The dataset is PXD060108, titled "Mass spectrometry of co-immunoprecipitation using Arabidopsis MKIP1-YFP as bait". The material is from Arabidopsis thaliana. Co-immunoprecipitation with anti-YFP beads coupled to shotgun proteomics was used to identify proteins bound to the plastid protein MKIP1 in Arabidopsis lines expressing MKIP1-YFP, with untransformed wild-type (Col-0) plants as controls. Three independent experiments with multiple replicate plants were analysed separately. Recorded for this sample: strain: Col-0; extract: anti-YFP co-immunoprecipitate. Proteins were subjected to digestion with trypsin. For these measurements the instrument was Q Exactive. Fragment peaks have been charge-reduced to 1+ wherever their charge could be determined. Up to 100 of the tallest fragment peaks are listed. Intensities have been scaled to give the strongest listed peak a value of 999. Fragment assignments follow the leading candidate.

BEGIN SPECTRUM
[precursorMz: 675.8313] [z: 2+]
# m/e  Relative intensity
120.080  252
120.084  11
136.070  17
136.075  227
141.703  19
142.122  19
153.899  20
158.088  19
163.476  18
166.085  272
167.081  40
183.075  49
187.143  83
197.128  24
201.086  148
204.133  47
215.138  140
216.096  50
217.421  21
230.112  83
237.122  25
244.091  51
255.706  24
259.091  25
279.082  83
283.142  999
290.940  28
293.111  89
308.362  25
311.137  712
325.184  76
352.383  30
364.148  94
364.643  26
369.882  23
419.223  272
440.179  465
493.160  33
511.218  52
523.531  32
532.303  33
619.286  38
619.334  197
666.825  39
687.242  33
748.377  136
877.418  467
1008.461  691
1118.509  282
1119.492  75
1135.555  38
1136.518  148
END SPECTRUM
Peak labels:
204.133,y2
419.223,y4
532.303,y5
619.334,y6
748.377,y7
877.418,y8
1008.461,y9
1136.518,y10
619.286,y11²⁺
215.138,b2
1118.509,y10-H2O
1119.492,y10-NH3
197.128,b2-H2O
325.184,b3-H2O
187.143,a2
666.825,p-H2O²⁺
Assignment: ITQMEESISQGK
Posterior probability: 0.99
Mods: none; Theoretical neutral mass: 1349.6497 Da; Intensity explained: 40%; Observed mass: 1349.648 Da; Residues the ladder does not order: S9-Q10, G11-K12